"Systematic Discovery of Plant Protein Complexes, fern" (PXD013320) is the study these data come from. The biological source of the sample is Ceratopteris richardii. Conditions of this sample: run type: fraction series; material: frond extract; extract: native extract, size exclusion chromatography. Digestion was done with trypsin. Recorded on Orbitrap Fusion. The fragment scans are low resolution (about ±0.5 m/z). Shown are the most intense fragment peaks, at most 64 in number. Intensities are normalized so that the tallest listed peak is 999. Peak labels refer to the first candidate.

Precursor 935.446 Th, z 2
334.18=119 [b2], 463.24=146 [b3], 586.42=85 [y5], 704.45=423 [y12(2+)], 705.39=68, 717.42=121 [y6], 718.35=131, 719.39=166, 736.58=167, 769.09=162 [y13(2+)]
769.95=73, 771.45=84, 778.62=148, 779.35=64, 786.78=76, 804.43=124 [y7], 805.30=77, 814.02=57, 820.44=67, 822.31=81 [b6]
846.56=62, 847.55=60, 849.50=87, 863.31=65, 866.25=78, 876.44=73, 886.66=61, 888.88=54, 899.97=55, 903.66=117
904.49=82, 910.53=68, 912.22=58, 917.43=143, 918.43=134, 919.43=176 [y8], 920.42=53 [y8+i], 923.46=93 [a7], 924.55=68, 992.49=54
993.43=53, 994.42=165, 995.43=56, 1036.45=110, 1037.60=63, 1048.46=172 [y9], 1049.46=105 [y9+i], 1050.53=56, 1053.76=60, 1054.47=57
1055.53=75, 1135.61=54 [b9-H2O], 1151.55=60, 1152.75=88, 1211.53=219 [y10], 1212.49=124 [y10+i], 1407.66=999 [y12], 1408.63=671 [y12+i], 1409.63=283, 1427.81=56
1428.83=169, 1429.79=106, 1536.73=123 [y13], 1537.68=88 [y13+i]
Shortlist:
1. FWEPVYEDSMNLIAR, probability 0.99
Molecular formula: C86H124N20O25S
Calculated mass: 1868.8767 Da
Explained intensity: 51%
Backbone bonds with an ion: 8 of 14
Order not shown by the fragments: F1-W2, P4-V5, N11-R15